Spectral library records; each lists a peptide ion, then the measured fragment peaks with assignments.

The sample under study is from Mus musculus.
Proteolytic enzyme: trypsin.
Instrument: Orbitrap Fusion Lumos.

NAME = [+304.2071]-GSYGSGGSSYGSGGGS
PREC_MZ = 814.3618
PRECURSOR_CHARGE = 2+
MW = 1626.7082
Mass	Int.	assignment
110.071	377
136.075	1000	Imm-Y
145.060	687	y2-H2O
157.060	122
158.092	116
163.071	217	y2
167.081	110
175.119	653
181.588	168
184.071	316
185.092	238
196.071	143
202.082	724	y3-H2O
221.092	122	int. YG
223.107	179
230.170	583
241.093	205
251.098	218
253.092	116
255.145	199
259.103	646	y4-H2O
277.114	178	y4
280.165	170
283.139	144
305.214	297	intact tag
315.148	173
320.126	144
321.208	181
343.143	162
346.135	147	y5-H2O
360.199	137
362.235	287	b1
364.118	286
369.690	206
388.287	132
398.201	232
403.157	236	y6-H2O
421.168	164	y6
426.711	281
428.256	126
429.261	155
433.062	123
449.267	513	b2
451.320	313
461.222	141
495.735	146
578.214	141
584.335	233	a3
612.331	508	b3
669.352	724	b4
728.387	285	a5
754.404	107
756.383	421	b5
849.498	122
870.425	669	b7
929.463	250	a8
939.448	276	b8-H2O
957.457	306	b8
1002.439	152
1026.478	610	b9-H2O
1044.490	298	b9
1472.745	122
1476.350	105
1606.506	105
Confidence in the match: 0.99

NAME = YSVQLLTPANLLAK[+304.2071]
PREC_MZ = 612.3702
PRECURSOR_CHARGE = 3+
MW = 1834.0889
Mass	Int.	assignment
120.081	69
136.076	130	Imm-Y
141.102	38	int. PA-CO
159.092	29
169.097	64	int. PA
200.139	38	int. VQ-CO
223.107	38	a2
228.134	75	int. VQ
230.170	114
233.092	33	b2-H2O
242.150	46	int. QL
251.102	58	b2
270.145	32	int. TPA
283.140	235	int. PAN
305.214	101	intact tag
315.166	66	int. SVQ
332.160	58	b3-H2O
341.218	50	int. VQL
355.234	37	int. QLL
368.229	36
384.187	81	int. TPAN
388.288	48
396.224	98	int. PANL
410.240	62
418.298	42
428.250	46	int. SVQL
450.317	33
451.320	659	y1
464.286	33
478.230	49	b4
497.272	57
520.305	39
522.357	1000	y2
523.323	52
533.325	53
546.292	36
547.370	28
548.372	430
564.404	33
573.303	33	b5-H2O
588.332	48
590.346	116
591.313	55	b5
610.355	29
635.441	315	y3
674.350	41
675.436	52
703.430	116
704.397	47	b6
748.525	36	y4
751.394	51
769.422	33
787.434	101	b7-H2O
805.444	59	b7
917.524	54
1067.611	44
1275.656	47
1294.675	70
1430.749	93
1458.739	111
1570.822	35
1700.865	82
1758.900	34
1768.884	66
Confidence in the match: 0.99

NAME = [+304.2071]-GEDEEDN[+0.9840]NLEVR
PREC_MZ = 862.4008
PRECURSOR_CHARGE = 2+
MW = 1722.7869
Mass	Int.	assignment
116.070	15
142.097	20
158.092	76	y1-NH3
175.119	250	y1
183.112	13
200.139	24	int. NL-CO
201.123	19
211.108	17
215.139	13	int. LE-CO
228.134	73	int. NL
230.077	43	int. N[+0.9840]N
230.170	72
239.150	12
243.134	24	int. LE
245.076	21	int. ED
257.160	59	y2-NH3
274.187	374	y2
305.214	36	intact tag
343.161	16	int. N[+0.9840]NL
345.104	18	int. DN[+0.9840]N
357.177	52	int. NLE
362.235	29	b1
368.192	41
374.119	15	int. EDE
386.203	22	y3-NH3
403.230	29	y3
463.283	16	a2
472.203	15	int. N[+0.9840]NLE
491.278	35	b2
499.287	15	y4-NH3
516.313	46	y4
595.319	12
596.304	13
606.305	101	b3
612.346	15	y5-H2O
613.330	165	y5-NH3
630.356	1000	y5
656.335	69
699.378	117
700.364	13
707.352	13	a4
710.346	23
727.372	86	y6-H2O
728.357	68	y6-NH3
735.347	66	b4
745.383	431	y6
822.292	14
836.392	12	a5
860.409	48	y7
864.389	55	b5
939.320	15
961.404	15	b6-H2O
979.415	87	b6
989.451	40	y8
997.423	15
1094.442	65	b7
1100.482	22	y9-H2O
1118.493	108	y9
1208.483	45	b8
1233.520	39	y10
1494.626	23
1549.645	152
1567.666	387
1723.790	119	precursor
Confidence in the match: 0.99

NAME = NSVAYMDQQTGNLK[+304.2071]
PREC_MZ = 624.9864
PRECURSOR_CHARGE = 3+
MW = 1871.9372
Mass	Int.	assignment
110.071	94
136.075	226	Imm-Y
148.855	59
148.875	103
148.886	56
148.888	58
169.133	94
174.087	90	a2
175.118	86
184.071	60	b2-H2O
185.091	65
197.128	314
202.082	175	b2
207.112	80	int. AY-CO
209.092	99
224.102	61
230.170	255
232.140	45
232.176	65
235.107	56	int. AY
238.118	88
244.092	77	int. DQ
283.139	127	b3-H2O
284.123	62	b3-NH3
296.197	85
301.150	198	b3
305.214	222	intact tag
309.155	63
323.224	56
372.187	69	b4
375.133	47	int. MDQ
379.233	126
386.214	44
388.287	131
420.241	110
436.254	57
450.317	56
451.319	1000	y1
532.341	106
550.387	131
564.403	249	y2
579.378	107
588.309	83
620.299	46
665.412	94
678.446	76	y3
684.352	62
685.354	70
710.418	58
716.368	141
718.441	77	y4-NH3
719.367	50
735.468	130	y4
752.424	50
780.442	129
797.440	108
809.446	117
829.517	62
832.450	56
836.514	86	y5
894.502	65
933.497	79
1088.602	47
1092.621	549	y7
Confidence in the match: 0.99

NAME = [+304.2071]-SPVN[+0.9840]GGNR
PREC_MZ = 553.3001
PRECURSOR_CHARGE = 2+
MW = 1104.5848
Mass	Int.	assignment
110.071	25
112.087	18	Imm-R-NH3
115.086	16
116.070	19
158.092	56	y1-NH3
169.133	23
175.119	231	y1
230.170	83
232.176	16
255.108	27
266.122	17
269.124	17
271.173	25
272.135	44	y2-NH3
288.203	309
303.177	43
305.214	65	intact tag
312.130	24
312.155	21	int. PVN[+0.9840]
323.225	20
364.251	31	a1
368.170	26
369.151	27
374.214	32
376.251	23
385.194	23	y4-H2O
386.178	92	y4-NH3
392.246	162	b1
403.204	1000	y4
420.241	18
427.298	20
429.184	17
451.319	34
472.226	40
475.320	27
484.178	17
500.220	44
501.205	62	y5-NH3
518.231	199	y5
536.293	22
544.294	17	precursor-H2O++
560.373	45	a3
561.262	41
588.367	89	b3
603.378	22
654.320	16
697.326	47	y7-NH3
703.394	103	b4
714.352	89	y7
732.419	28
801.385	19
817.437	22	b6
876.428	28
928.438	31
930.448	27
932.456	45
933.453	55
945.460	50
946.461	130
948.467	288
950.473	329
1342.635	22
1345.644	44
1499.756	23
Confidence in the match: 0.99